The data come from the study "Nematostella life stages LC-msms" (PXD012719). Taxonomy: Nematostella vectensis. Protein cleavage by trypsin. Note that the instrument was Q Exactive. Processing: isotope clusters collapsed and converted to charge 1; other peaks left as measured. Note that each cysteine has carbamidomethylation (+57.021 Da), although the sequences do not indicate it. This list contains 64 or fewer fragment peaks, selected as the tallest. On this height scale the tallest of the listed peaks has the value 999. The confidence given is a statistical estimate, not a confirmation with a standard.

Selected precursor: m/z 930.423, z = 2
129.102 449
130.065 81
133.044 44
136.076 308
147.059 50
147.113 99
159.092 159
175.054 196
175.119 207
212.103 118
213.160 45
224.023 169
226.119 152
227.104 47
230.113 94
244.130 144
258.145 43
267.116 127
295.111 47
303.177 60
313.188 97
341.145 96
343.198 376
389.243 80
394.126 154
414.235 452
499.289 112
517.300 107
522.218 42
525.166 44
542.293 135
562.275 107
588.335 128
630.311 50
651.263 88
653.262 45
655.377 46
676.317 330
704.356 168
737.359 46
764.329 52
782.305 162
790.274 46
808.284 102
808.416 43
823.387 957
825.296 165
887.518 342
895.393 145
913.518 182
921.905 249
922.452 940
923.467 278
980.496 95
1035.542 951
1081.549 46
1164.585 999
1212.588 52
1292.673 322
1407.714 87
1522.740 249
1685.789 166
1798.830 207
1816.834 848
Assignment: (+43.01)-MYDDKEIVFNCVQR (strong)
Molecular formula: C79H122N22O26S2
Bonds covered: 12 of 13
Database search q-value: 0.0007
Protein: Glutathione S-transferase 3, mitochondrial (NEMVEDRAFT_v1g240887, A7RV33)
Residues whose order the peaks leave open: C11-V12
Peaks accounted for: immonium C(cam) 133.044; immonium Y 136.076; a(1) 147.059; b(1) 175.054; y(1) 175.119; internal IV 213.160; internal DK 244.130; internal KE 258.145; y(2) 303.177; internal YDD 394.126; internal YDDK 522.218; y(4) 562.275; y(5) 676.317; y(11) 2+ 704.356; b(6)-NH3 808.284; y(6) 823.387; b(6) 825.296; precursor-NH3 2+ 921.905; y(7) 922.452; y(8) 1035.542; y(9) 1164.585; y(10) 1292.673; y(11) 1407.714; y(12) 1522.740; y(13) 1685.789